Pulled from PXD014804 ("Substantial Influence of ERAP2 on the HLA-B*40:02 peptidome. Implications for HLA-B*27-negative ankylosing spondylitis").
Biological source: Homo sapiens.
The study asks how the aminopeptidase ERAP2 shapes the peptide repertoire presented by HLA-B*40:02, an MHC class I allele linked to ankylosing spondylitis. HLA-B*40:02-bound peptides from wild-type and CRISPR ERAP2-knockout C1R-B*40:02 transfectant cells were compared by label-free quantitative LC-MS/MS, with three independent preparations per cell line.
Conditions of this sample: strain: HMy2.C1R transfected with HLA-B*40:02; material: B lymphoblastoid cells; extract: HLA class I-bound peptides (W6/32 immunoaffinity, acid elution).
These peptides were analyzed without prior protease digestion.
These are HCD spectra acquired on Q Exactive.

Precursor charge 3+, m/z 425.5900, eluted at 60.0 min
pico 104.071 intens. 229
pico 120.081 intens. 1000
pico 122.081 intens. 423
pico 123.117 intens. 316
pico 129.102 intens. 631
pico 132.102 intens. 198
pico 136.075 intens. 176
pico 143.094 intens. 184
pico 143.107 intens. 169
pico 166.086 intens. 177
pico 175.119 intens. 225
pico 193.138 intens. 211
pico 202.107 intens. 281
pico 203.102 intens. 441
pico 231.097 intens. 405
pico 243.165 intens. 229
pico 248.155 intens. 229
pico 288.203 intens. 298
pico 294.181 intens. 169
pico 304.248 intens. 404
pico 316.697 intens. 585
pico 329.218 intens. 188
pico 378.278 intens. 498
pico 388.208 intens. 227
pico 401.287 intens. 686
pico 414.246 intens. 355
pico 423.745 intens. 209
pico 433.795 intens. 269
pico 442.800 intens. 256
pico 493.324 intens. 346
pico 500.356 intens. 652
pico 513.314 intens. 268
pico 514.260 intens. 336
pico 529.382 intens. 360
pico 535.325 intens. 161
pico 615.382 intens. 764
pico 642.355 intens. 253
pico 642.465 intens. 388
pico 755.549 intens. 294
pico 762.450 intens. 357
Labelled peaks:
- imm F, 120.081
- y1, 175.119
- b4-H2O++, 248.155
- y2, 288.203
- b6++, 388.208
- y3, 401.287
- b3, 414.246
- y4, 500.356
- b4, 513.314
- y5, 615.382
- y6, 762.450
Best match: REKVFDVIIR
Assignment confidence: 99%
Mods: none | Calculated mass: 1273.7507 Da | Error: -1.9 ppm | Backbone bonds with an ion: 7 of 9 | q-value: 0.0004 | Protein: Histidine--tRNA ligase, cytoplasmic (HARS1, P12081) | Measured neutral mass: 1273.748 Da | Residues the ladder does not order: R1-K3